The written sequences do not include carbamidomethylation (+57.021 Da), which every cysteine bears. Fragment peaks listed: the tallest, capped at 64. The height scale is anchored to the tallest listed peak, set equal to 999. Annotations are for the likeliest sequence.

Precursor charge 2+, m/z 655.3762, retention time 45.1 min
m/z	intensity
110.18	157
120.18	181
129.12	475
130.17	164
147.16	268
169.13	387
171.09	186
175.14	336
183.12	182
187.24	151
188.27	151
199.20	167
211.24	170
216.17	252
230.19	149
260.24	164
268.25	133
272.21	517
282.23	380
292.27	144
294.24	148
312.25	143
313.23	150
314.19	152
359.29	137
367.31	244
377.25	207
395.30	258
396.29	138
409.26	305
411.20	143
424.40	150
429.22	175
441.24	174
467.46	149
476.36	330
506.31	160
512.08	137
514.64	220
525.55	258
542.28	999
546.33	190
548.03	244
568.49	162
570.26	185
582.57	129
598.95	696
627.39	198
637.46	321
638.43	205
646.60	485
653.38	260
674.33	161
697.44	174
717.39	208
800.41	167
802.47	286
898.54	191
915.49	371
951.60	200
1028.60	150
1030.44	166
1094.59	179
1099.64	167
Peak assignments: 175.14 [y1+ +R], 272.21 [y2+ +P], 409.26 [y3+ +H], 546.33 [y4+ +H], 674.33 [y5+ +Q], 802.47 [y6+ +Q], 915.49 [y7+ +L], 1028.60 [y8+ +L], 1099.64 [y9+ +A], 598.95 [y10++ +P], 211.24 [b2+ +LP], 282.23 [b3+ +A], 395.30 [b4+ +L], 898.54 [y7-NH3+], 377.25 [b4-H2O+], 183.12 [a2+], 367.31 [a4+], 646.60 [precursor-H2O++], 110.18 [immonium H]
Best match: LPALLQQHHPR (confidence 99%)
Theoretical neutral mass: 1308.7415 Da | Mass error: -2.8 ppm | Share of listed intensity explained: 36% | Residues the ladder does not order: none

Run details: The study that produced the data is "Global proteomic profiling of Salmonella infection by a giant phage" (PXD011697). Conditions of this sample: organism: Salmonella enterica serovar Typhimurium; material: cells; medium: M9CA medium with glucose. Digestion protease: trypsin. For these measurements the instrument was Orbitrap Fusion Lumos. MS2 resolution: low (0.5 m/z tolerance).